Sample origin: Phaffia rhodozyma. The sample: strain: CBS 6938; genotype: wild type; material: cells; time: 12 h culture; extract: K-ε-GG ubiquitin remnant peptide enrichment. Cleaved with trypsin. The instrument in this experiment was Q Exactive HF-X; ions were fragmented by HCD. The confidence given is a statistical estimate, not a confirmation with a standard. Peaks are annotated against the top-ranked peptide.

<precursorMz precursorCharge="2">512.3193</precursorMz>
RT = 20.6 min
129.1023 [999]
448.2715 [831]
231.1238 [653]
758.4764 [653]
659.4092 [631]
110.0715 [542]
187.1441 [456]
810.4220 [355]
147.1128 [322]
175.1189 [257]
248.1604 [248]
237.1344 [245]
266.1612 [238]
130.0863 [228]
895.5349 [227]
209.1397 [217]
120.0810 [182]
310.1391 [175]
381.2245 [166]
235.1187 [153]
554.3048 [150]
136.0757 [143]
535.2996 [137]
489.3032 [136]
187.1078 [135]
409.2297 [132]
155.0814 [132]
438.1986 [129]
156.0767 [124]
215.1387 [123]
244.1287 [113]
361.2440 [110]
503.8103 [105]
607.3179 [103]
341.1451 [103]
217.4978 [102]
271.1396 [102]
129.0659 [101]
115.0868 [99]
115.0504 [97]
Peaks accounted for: 147.1128 is y1 +K; 248.1604 is y2 +T; 361.2440 is y3 +L; 489.3032 is y5 +GA; 659.4092 is y7 +GI; 758.4764 is y8 +V; 895.5349 is y9 +H; 448.2715 is y9^2; 266.1612 is b2 +KH; 129.1023 is y1-H2O; 130.0863 is y1-NH3; 503.8103 is precursor-NH3^2; 129.0659 is internal GA; 187.1441 is internal LT-CO; 209.1397 is internal HV-CO; 215.1387 is internal LT; 237.1344 is internal HV; 110.0715 is imm. H
Possible sequences:
1. KHVGIGALTK, 0.99
From protein: 40s ribosomal protein s19 (A0A0F7SGS6) | Species: Phaffia rhodozyma | Neutral mass: 1022.624 Da | Residues the ladder does not order: G4-I5, G6-A7